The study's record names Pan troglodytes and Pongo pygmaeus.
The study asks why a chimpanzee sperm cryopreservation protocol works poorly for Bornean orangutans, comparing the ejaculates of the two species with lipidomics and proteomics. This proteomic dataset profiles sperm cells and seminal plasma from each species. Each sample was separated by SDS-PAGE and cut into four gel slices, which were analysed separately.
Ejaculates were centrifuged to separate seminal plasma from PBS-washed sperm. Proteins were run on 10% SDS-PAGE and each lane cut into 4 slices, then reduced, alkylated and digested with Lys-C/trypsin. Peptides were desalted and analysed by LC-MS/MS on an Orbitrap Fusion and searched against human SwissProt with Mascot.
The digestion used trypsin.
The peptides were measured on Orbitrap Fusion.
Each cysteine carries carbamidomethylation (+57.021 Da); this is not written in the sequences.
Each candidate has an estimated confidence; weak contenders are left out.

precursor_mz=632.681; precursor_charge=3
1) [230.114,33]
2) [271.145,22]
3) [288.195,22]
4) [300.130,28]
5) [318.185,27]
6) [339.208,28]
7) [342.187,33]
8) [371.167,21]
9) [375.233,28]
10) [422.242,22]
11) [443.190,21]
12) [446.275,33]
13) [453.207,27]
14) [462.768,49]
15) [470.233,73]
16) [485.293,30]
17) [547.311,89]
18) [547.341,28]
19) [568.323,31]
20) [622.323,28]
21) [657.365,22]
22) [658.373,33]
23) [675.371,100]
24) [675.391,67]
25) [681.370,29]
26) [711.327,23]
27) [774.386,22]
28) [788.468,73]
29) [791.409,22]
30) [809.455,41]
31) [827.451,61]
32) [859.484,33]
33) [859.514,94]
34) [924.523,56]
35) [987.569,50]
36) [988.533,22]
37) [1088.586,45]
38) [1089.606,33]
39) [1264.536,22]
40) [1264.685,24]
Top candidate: VGNQAPLQTQALQTASLR [near certain]
Calculated mass: 1895.0225 Da | Share of listed intensity explained: 49% | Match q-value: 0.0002 | From protein: Actin-like protein 7A (ACTL7A, G2HJP5) | Position in protein: 17-34 | Species: Pan troglodytes | Neutral mass: 1895.021 Da | Residues whose order the peaks leave open: V1-N3, Q4-A5, P6-Q8, S16-R18
Interpreted peaks:
1) [230.114,33] int QT
2) [271.145,22] b3
3) [288.195,22] ?
4) [300.130,28] int GNQ
5) [318.185,27] ?
6) [339.208,28] ?
7) [342.187,33] ?
8) [371.167,21] int GNQA
9) [375.233,28] y3
10) [422.242,22] ?
11) [443.190,21] ?
12) [446.275,33] y4
13) [453.207,27] b5-17
14) [462.768,49] ?
15) [470.233,73] b5
16) [485.293,30] ?
17) [547.311,89] y5
18) [547.341,28] ?
19) [568.323,31] ?
20) [622.323,28] ?
21) [657.365,22] y6-18
22) [658.373,33] ?
23) [675.371,100] y6
24) [675.391,67] ?
25) [681.370,29] ?
26) [711.327,23] ?
27) [774.386,22] ?
28) [788.468,73] y7
29) [791.409,22] b8-17
30) [809.455,41] ?
31) [827.451,61] ?
32) [859.484,33] ?
33) [859.514,94] y8
34) [924.523,56] ?
35) [987.569,50] y9
36) [988.533,22] ?
37) [1088.586,45] y10
38) [1089.606,33] ?
39) [1264.536,22] ?
40) [1264.685,24] ?